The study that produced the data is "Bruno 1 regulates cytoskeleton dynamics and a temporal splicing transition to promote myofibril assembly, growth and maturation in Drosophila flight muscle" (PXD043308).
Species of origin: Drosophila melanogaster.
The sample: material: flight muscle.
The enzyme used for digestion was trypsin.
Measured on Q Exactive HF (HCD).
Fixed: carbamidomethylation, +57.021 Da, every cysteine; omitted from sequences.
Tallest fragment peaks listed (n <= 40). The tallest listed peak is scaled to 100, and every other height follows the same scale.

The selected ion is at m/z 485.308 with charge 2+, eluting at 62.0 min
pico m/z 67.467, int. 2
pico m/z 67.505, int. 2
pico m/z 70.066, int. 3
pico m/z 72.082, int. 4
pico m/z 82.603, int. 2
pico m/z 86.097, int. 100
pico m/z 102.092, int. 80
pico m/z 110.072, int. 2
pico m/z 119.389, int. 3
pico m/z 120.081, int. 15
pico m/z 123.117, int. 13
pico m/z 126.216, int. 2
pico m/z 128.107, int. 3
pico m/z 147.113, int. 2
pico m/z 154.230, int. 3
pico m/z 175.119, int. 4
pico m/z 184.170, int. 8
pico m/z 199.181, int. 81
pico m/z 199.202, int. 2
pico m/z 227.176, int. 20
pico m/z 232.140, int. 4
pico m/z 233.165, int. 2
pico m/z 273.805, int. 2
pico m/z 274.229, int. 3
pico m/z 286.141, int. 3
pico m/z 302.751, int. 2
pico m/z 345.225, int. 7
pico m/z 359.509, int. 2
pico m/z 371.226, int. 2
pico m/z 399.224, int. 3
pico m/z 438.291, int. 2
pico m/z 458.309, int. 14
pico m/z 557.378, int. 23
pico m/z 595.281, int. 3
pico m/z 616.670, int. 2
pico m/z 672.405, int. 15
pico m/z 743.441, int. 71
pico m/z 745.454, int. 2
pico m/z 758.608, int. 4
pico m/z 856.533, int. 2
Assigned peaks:
- immonium V, 72.082
- immonium L/I, 86.097
- y1, 175.119
- a2, 199.181
- b2, 227.176
- y2, 232.140
- internal ADV, 286.141
- y3, 345.225
- internal IADV, 399.224
- y4, 458.309
- y5, 557.378
- y6, 672.405
- y7, 743.441
- y8, 856.533
Suggested sequence: LIADVLLGR 99%
Elemental formula: C44H80N12O12 | Share of listed intensity explained: 68% | Bond coverage: 8 of 8 | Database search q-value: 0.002 | Protein's organism: Drosophila melanogaster | Residues the ladder does not order: none